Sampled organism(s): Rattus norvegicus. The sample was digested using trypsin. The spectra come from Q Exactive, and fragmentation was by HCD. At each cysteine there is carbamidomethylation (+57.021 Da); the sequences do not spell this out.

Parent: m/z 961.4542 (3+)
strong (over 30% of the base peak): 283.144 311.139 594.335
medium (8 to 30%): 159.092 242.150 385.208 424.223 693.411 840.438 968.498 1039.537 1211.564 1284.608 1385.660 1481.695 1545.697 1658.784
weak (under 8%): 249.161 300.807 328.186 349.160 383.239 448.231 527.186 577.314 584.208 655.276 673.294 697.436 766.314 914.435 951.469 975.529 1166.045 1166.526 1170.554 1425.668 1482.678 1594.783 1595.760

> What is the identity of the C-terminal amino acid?
Lysine, written K.

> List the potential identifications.
FYIQGGDWGSLICTNMAQM[Oxidation]VPNHVK (confidence 0.99)

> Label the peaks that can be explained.
y3 +HVK (383.239); y5 +PN (594.335); y6 +V (693.411); y7 +M[Oxidation] (840.438); y8 +Q (968.498); y9 +A (1039.537); y11 +NM (1284.608); y12 +T (1385.660); y13 +C (1545.697); y14 +I (1658.784); y21++ (1166.045); b2 +FY (311.139); b3 +I (424.223); y5-NH3 (577.314); y8-NH3 (951.469); y13-CH4SO (1481.695); y14-CH4SO (1594.783); a2 (283.144); internal IQ (242.150); internal PNH (349.160); internal VPNH (448.231); immonium W (159.092)

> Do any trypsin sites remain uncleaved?
Zero missed sites.

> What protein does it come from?
Epoxide hydrolase 1 (Ephx1, P07687), residues 220 to 244.